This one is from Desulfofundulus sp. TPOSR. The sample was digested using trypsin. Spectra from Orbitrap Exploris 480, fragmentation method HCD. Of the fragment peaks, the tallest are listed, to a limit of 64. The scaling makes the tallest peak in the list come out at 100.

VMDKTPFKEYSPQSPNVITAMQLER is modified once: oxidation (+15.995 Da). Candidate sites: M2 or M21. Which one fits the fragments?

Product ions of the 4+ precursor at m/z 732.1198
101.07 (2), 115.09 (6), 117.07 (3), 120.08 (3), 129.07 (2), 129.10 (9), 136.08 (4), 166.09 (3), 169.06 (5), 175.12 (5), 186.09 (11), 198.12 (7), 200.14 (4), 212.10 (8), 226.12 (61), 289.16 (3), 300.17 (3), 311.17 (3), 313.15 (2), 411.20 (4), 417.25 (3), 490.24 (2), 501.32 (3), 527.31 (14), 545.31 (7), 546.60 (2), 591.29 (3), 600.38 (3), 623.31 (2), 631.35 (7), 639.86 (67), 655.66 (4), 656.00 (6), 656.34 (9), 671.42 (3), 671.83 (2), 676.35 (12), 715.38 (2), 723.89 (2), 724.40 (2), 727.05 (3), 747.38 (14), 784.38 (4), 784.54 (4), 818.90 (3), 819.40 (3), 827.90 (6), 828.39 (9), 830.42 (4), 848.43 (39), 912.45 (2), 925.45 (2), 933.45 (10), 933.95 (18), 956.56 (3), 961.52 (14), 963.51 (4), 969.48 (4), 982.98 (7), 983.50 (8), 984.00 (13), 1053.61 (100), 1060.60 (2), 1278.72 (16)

The site that agrees with y6 at 747.38, y7 at 848.43 and y8 at 961.52 is M2 and not M21. The site is M2: VM[+15.9949]DKTPFKEYSPQSPNVITAMQLER.

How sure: high, 99%
Peak annotations: 101.07: imm. Q; 120.08: imm. F; 136.08: imm. Y; 175.12: y1; 311.17: internal PNV; 313.15: internal SPQ; 417.25: y3; 490.24: b4; 527.31: y4-H2O; 545.31: y4; 591.29: b5; 655.66: b17+++; 656.00: b17+++ M+1; 656.34: b17+++ M+2; 671.83: b11++; 676.35: y5; 747.38: y6; 784.38: b13++; 818.90: b14-H2O++; 819.40: b14-NH3++; 827.90: b14++; 828.39: b14++ M+1; 830.42: y7-H2O; 848.43: y7; 933.45: b16++; 933.95: b16++ M+1; 961.52: y8; 963.51: b8; 982.98: b17++; 1060.60: y9